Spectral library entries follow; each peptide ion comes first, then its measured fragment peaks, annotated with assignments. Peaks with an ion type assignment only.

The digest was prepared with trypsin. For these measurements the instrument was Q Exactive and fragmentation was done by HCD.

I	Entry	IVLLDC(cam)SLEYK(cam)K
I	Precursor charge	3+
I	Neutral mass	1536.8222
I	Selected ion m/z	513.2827
Product m/z        Int.         ion
    129.103        18.7     y1-H2O+
    130.087        18.7     y1-NH3+
    136.076        30.3      imm(Y)
    147.113        33.9         y1+
    185.165       100.0         a2+
    213.160        54.2         b2+
    332.229        13.7         y2+
    495.293        22.1         y3+
    550.256        14.5        y8++
    606.799        15.4        y9++
    624.334        21.1         y4+
    663.338        14.1       y10++
    824.451        19.8         y6+
    984.482        16.0         y7+
   1099.510        38.3         y8+
//
Estimated confidence: probable, 90%

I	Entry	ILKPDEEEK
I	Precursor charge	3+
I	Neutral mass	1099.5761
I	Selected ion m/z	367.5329
Product m/z        Int.         ion
    102.055         1.8      imm(E)
    129.103       100.0     y1-H2O+
    130.087         3.2     y1-NH3+
    147.113         4.5         y1+
    199.181         4.6         a2+
    213.087         3.1      int PD
    242.187         6.7      int LK
    258.145         3.5     y2-H2O+
    276.156         4.4         y2+
    342.130         3.9     int PDE
    373.665         6.6        y6++
    387.189         2.3     y3-H2O+
    405.199         3.0         y3+
    429.200         3.1    y7-NH3++
    437.713         7.3        y7++
    471.173         7.2    int PDEE
    516.236         2.1     y4-H2O+
    534.237         5.8         y4+
    600.213         5.2   int PDEEE
    649.271         3.4         y5+
    728.307         4.0     y6-H2O+
    746.321        69.3         y6+
//
Estimated confidence: secure, 99%

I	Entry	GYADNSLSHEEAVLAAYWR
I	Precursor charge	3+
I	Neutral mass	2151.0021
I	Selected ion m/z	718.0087
Product m/z        Int.         ion
    110.072        10.8      imm(H)
    136.076        66.3      imm(Y)
    159.091         6.7      imm(W)
    175.119        16.1         y1+
    193.098       100.0         a2+
    201.124         4.9      int SL
    221.092        42.5         b2+
    292.130         6.9         b3+
    361.199         7.8         y2+
    524.264        15.9         y3+
    595.301        32.3         y4+
    666.337        60.2         y5+
    672.838         8.4       y11++
    716.356         7.9       y12++
    779.421        46.1         y6+
    816.412         5.2       y14++
    873.430        12.5       y15++
    878.491        13.6         y7+
    922.444         5.1   y16-NH3++
    930.948        19.2       y16++
    949.532        12.6         y8+
    957.464         6.7   y17-H2O++
    966.470        37.0       y17++
   1078.571        12.8         y9+
   1207.613        13.6        y10+
   1274.531        12.7        b12+
   1344.672         6.2        y11+
   1373.600         8.3        b13+
   1431.708         8.8        y12+
//
Estimated confidence: secure, 99%